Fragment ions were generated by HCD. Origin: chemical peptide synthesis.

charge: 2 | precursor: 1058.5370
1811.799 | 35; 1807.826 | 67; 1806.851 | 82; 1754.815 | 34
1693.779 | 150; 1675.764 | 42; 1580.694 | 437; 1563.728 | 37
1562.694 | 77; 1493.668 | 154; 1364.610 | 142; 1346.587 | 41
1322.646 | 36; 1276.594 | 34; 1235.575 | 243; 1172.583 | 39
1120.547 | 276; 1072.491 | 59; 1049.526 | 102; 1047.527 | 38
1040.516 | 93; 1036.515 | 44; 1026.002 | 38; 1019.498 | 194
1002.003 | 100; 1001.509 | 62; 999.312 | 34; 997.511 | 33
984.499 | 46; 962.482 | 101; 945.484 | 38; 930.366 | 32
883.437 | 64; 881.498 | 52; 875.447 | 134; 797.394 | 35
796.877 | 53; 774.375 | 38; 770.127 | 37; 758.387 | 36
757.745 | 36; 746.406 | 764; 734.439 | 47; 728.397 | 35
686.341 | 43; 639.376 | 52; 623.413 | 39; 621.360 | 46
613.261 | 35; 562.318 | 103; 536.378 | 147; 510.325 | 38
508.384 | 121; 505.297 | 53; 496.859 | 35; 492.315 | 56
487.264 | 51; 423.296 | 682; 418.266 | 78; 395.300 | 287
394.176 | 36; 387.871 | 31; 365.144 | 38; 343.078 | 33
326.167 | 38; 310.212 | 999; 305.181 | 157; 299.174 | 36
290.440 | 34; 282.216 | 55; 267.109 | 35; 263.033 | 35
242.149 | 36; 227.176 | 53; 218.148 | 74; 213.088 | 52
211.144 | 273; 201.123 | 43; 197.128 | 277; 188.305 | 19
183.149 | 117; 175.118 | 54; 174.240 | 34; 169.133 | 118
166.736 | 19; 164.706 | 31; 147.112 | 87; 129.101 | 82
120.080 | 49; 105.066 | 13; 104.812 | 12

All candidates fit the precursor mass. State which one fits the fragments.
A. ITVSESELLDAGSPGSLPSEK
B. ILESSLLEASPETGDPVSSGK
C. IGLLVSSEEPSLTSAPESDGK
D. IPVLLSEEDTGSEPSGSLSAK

Option D. Matching the b and y ions to the spectrum gives 2 for A, 3 for B, 2 for C and 24 for D.

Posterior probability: 0.99
Marked peaks: y1 147.112, y2 218.148, y3 305.181, y4 418.266, y5 505.297, y6 562.318, y8 746.406, y9 875.447, y10 962.482, y11 1019.498, y12 1120.547, y13 1235.575, y14 1364.610, y15 1493.668, y16 1580.694, y17 1693.779, y18 1806.851, y20²⁺ 1002.003, b2 211.144, b3 310.212, b4 423.296, b5 536.378, b6 623.413, b8 881.498, y1-H2O 129.101, y2-NH3 201.123, y8-H2O 728.397, y16-H2O 1562.694, y17-H2O 1675.764, b7-H2O 734.439, a2 183.149, a3 282.216, a4 395.300, a5 508.384, parent-H2O²⁺ 1049.526, int. PV-CO 169.133, int. PV 197.128, int. LL 227.176, int. PVLLS 510.325